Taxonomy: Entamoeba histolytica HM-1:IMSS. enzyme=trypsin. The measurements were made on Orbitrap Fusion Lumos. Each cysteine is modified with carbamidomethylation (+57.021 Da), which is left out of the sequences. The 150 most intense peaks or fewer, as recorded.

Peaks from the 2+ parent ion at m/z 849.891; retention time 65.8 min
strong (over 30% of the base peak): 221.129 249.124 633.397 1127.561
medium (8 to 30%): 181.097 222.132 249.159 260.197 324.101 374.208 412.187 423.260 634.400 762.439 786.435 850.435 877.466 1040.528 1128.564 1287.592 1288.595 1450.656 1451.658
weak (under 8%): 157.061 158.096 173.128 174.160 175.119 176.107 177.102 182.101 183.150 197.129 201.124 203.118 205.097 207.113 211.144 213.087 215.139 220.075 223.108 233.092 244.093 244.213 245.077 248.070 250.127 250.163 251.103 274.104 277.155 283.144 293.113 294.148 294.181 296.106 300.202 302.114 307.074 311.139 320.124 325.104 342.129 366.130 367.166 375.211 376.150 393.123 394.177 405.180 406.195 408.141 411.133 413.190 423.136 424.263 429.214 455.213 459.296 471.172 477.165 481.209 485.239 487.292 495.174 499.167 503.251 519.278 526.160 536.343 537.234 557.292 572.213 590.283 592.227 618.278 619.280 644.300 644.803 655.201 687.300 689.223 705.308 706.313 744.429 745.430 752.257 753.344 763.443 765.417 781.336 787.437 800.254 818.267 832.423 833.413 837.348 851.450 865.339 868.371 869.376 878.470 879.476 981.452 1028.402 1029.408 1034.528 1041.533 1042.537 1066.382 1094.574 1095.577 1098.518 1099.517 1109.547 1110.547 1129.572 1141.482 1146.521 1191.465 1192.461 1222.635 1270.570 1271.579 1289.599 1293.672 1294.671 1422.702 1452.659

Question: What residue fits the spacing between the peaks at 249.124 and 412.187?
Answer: Gap 163.063: tyrosine (Y), residue mass 163.063.

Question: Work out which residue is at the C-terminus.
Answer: Lysine, K.

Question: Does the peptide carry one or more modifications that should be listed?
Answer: None to report.

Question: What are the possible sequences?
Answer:
- TFYCSYDEPIYIK (prob. 0.99)

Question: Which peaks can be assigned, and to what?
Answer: 260.197 -> y2, 423.260 -> y3, 536.343 -> y4, 633.397 -> y5, 762.439 -> y6, 877.466 -> y7, 1040.528 -> y8, 1127.561 -> y9, 1287.592 -> y10, 644.300 -> y10(2+), 1450.656 -> y11, 249.124 -> b2, 412.187 -> b3, 572.213 -> b4, 1066.382 -> b8, 744.429 -> y6-H2O, 1109.547 -> y9-H2O, 1270.570 -> y10-NH3, 394.177 -> b3-H2O, 221.129 -> a2, 183.150 -> int. PI-CO, 211.144 -> int. PI, 220.075 -> int. CS-CO, 223.108 -> int. SY-CO, 233.092 -> int. SY-H2O, 245.077 -> int. DE, 248.070 -> int. CS, 249.159 -> int. IY-CO, 251.103 -> int. SY, 277.155 -> int. IY, 283.144 -> int. FY-CO, 296.106 -> int. YC-CO, 311.139 -> int. FY, 324.101 -> int. YC, 342.129 -> int. DEP, 366.130 -> int. SYD, 374.208 -> int. PIY, 393.123 -> int. YCS-H2O, 408.141 -> int. YDE, 411.133 -> int. YCS, 455.213 -> int. DEPI, 471.172 -> int. FYC, 487.292 -> int. PIYI, 495.174 -> int. SYDE, 503.251 -> int. EPIY, 526.160 -> int. CSYD, 222.132 -> a2 13C, 250.127 -> b2 13C, 250.163 -> int. IY-CO 13C, 325.104 -> int. YC 13C, 375.211 -> int. PIY 13C, 413.190 -> b3 13C, 424.263 -> y3 13C, 634.400 -> y5 13C, 644.803 -> y10(2+) 13C, 745.430 -> y6-H2O 13C, 763.443 -> y6 13C, 878.470 -> y7 13C, 879.476 -> y7 13C2, 1041.533 -> y8 13C, 1042.537 -> y8 13C2, 1110.547 -> y9-H2O 13C, 1128.564 -> y9 13C, 1129.572 -> y9 13C2, 1271.579 -> y10-NH3 13C, 1288.595 -> y10 13C, 1289.599 -> y10 13C2, 1451.658 -> y11 13C, 1452.659 -> y11 13C2